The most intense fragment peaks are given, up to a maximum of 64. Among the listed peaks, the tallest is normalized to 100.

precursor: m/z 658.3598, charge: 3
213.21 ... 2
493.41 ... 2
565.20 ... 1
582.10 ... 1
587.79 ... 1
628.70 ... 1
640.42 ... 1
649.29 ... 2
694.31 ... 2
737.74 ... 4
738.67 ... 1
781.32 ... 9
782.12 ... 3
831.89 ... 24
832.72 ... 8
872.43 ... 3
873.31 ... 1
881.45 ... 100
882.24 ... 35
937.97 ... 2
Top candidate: VIVTSSMAAVLFDPNRPR 0.90
Molecular formula: C87H145N25O25S
Calculated monoisotopic mass: 1972.0564 Da
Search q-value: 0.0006
From protein: 3-beta hydroxysteroid dehydrogenase/isomerase domain-containing protein (SELMODRAFT_227661, D8R4V2)
Protein positions: 116-133
Taxon: Selaginella moellendorffii
Stretches of unproven order: V1-I2, S6-R18
Identified fragments:
881.45 y16++
831.89 y15++
781.32 y14++
737.74 y13++

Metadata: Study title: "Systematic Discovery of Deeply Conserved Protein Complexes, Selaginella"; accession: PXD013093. This one is from Selaginella moellendorffii. Sample conditions: run type: fraction series; material: green tissue; extract: native protein extract, size exclusion chromatography; fraction: SEC fraction 20. Protease: trypsin. MS instrument: Orbitrap Fusion Lumos. Fragment masses are of low resolution, good to about 0.5 m/z.